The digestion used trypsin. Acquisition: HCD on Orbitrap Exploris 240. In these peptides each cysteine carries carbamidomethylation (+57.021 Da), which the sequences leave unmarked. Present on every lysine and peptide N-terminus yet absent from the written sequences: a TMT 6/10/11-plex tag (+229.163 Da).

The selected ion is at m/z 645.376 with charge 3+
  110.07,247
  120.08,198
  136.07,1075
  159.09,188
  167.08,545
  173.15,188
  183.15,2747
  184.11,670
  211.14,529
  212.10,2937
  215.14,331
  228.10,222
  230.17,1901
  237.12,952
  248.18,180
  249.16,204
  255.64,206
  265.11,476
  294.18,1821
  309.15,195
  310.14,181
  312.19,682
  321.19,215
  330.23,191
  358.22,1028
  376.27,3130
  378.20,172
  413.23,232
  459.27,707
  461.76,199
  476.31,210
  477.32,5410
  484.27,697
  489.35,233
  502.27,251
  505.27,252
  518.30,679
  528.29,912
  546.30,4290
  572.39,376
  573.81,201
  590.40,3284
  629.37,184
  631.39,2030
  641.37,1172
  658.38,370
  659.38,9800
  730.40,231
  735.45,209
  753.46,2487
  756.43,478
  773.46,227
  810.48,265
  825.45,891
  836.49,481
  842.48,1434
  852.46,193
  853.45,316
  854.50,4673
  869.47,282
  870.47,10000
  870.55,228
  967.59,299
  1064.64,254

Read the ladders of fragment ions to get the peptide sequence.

The neutral mass calculated from the precursor m/z 645.376 and charge 3+ is 1933.106 Da.

y series, C-terminal residue first, counted from water plus a proton (19.018):
y1 376.27: +357.25 = K(+229.16)
y2 477.32: +101.05 = T
y3 590.40: +113.08 = L/I
y4 753.46: +163.06 = Y
y5 854.50: +101.04 = T
y6 967.59: +113.09 = L/I
y7 1064.64: +97.05 = P
Intact peptide (MH+) less the final y ion: 869.47 = a gap, not read here

For the b series, read from the N-terminus and start from a proton (1.007):
b1 358.22: +357.21 = Q with the terminal +229.16
b2 459.27: +101.05 = T
b3 546.30: +87.03 = S
b4 659.38: +113.08 = L/I
b5 756.43: +97.05 = P
b6 870.47: +114.04 = N

matched_peptide = QTSLPNPITYLTK; calculated_mass = 1933.129 Da. The mass differences alone cannot distinguish L from I.

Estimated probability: 99%
Fragment ions:
136.07  imm. Y
183.15  int. LP-CO
184.11  int. PN-CO
211.14  int. LP
212.10  int. PN
215.14  int. IT
230.17  whole tag
237.12  int. TY-CO
265.11  int. TY
294.18  int. PIT-H2O
309.15  int. PNP
312.19  int. PIT
330.23  a_1
358.22  b_1
376.27  y_1
378.20  int. ITY
459.27  b_2
477.32  y_2
528.29  b_3-H2O
546.30  b_3
572.39  y_3-H2O
590.40  y_3
631.39  a_4
641.37  b_4-H2O
659.38  b_4
735.45  y_4-H2O
753.46  y_4
756.43  b_5
836.49  y_5-H2O
842.48  a_6
852.46  b_6-H2O
853.45  b_6-NH3
854.50  y_5
870.47  b_6
967.59  y_6
1064.64  y_7